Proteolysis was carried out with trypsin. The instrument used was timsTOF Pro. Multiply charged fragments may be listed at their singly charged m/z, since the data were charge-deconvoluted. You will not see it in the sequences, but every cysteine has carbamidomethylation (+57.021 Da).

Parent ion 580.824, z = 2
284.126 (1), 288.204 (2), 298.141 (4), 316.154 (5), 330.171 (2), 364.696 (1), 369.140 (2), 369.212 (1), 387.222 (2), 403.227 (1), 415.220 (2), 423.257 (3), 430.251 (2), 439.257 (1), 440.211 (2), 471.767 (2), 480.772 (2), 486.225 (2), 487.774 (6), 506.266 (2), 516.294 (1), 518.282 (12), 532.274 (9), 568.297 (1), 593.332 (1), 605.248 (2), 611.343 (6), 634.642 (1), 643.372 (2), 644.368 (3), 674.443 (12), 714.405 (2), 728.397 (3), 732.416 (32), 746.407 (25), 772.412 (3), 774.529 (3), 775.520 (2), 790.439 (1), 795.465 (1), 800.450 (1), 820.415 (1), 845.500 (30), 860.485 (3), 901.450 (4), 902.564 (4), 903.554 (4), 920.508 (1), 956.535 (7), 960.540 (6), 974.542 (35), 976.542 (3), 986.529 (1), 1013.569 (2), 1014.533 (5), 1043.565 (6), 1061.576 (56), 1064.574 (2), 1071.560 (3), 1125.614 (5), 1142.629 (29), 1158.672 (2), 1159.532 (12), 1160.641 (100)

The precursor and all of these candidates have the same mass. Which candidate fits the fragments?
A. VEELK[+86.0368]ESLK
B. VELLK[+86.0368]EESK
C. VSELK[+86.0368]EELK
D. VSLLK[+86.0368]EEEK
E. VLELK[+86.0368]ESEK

VSELK[+86.0368]EELK, option C. Matches among the b and y ions: 3 for A, 2 for B, 12 for C, 4 for D and 2 for E.

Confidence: 90%
Assignments:
  298.141 b(3)-H2O
  316.154 b(3)
  423.257 y(6)++
  487.774 y(7)++
  518.282 y(4)
  643.372 b(5)
  714.405 y(5)-H2O
  732.416 y(5)
  772.412 b(6)
  845.500 y(6)
  901.450 b(7)
  956.535 y(7)-H2O
  974.542 y(7)
  1014.533 b(8)
  1043.565 y(8)-H2O
  1061.576 y(8)
  1160.641 precursor